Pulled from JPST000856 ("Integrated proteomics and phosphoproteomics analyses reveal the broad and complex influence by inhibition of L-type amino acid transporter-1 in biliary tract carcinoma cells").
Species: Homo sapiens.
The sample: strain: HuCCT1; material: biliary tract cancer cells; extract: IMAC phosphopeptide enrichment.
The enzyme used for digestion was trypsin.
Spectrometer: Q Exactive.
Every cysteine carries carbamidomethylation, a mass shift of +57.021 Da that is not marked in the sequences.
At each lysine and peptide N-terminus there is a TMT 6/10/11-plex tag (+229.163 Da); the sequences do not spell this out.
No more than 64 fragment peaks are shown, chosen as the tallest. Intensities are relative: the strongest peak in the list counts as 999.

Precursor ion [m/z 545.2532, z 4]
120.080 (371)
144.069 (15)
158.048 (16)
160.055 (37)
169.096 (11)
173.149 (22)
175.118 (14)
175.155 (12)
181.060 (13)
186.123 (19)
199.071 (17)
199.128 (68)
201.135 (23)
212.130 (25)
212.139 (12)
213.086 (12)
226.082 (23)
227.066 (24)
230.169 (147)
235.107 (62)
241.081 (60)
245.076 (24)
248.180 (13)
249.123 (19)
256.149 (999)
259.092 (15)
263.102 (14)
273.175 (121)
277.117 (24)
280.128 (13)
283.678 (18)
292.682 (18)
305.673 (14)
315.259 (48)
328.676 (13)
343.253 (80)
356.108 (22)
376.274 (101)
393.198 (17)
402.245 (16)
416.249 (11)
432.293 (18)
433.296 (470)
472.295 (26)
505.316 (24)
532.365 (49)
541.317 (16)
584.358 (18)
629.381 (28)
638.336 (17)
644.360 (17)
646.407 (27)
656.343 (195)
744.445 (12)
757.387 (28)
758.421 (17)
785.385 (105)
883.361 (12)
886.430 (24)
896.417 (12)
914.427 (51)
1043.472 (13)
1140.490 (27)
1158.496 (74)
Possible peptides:
1) IES[+79.9663]DEEEDFENVGK 99%
Mods: phosphorylation on S3 | Chemical formula: C84[13C]8H143N18[15N]2O38P | Calculated mass: 2176.9819 Da | Source protein: Remodeling and spacing factor 1 (RSF1, Q96T23) | Residues: 1343-1356 | Taxon: Homo sapiens
Interpreted peaks: 376.27 y(1), 433.30 y(2), 532.37 y(3), 646.41 y(4), 343.25 b(1), 472.30 b(2), 883.36 b(5), 629.38 y(4)-NH3, 758.42 y(5)-NH3, 541.32 b(3)-H3PO4, 656.34 b(4)-H3PO4, 785.39 b(5)-H3PO4, 914.43 b(6)-H3PO4, 1043.47 b(7)-H3PO4, 1158.50 b(8)-H3PO4, 315.26 a(1), 227.07 internal-DE-H2O, 235.11 internal-DF-CO, 241.08 internal-EE-H2O, 245.08 internal-DE, 249.12 internal-FE-CO, 259.09 internal-EE, 263.10 internal-DF, 277.12 internal-FE, 120.08 immonium F, 230.17 intact tag